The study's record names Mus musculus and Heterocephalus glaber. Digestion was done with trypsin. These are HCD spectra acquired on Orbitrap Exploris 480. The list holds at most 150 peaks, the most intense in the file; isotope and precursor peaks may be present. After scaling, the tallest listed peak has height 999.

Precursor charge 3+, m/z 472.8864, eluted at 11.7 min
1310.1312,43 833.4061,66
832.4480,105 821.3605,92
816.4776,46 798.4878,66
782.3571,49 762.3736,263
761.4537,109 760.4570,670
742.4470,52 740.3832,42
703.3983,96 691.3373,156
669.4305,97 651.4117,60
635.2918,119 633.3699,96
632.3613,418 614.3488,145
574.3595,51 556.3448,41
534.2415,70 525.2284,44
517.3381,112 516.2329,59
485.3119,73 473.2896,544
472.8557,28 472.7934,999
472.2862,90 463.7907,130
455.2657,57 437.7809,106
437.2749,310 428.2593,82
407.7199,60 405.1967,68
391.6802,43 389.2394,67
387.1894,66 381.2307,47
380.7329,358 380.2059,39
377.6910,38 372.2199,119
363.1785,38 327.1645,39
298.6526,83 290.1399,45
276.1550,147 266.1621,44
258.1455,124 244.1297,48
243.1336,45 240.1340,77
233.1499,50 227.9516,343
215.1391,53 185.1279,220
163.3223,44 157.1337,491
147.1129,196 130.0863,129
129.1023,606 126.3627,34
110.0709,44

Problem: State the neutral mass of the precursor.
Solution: (m/z − 1.00728) × 3 = 1415.637 Da.

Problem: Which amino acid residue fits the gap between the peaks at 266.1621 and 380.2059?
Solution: That is a gap of 114.0438, so it matches asparagine (N) (residue mass 114.0429).

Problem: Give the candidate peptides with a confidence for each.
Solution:
* KHNLCGETEEEK [99%]

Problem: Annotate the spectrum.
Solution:
mz,ion
129.10,y1-H2O
147.11,y1
276.16,y2
130.09,y1-NH3
258.15,y2-H2O
635.29,y5
821.36,y7
298.65,b5²⁺
534.24,y4
405.20,y3
387.19,y3-H2O
516.23,y4-H2O
782.36,b7
290.14,b5-NH3²⁺
110.07,immonium H
266.16,b2
391.68,b7²⁺
327.16,b6²⁺
380.21,b3
363.18,b3-NH3

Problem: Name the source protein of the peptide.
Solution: Glutathione S-transferase Mu 4 (Gstm4, Q8R5I6, Mus musculus), residues 83 to 94; it is shared, with other genes numbering 2.

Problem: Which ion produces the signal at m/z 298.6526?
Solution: The peak at m/z 298.6526 belongs to b5²⁺, i.e. the first 5 residues (KHNLC), charge 2+.

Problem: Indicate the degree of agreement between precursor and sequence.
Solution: The calculated value is m/z 472.8856, and the resulting error is +1.6 ppm.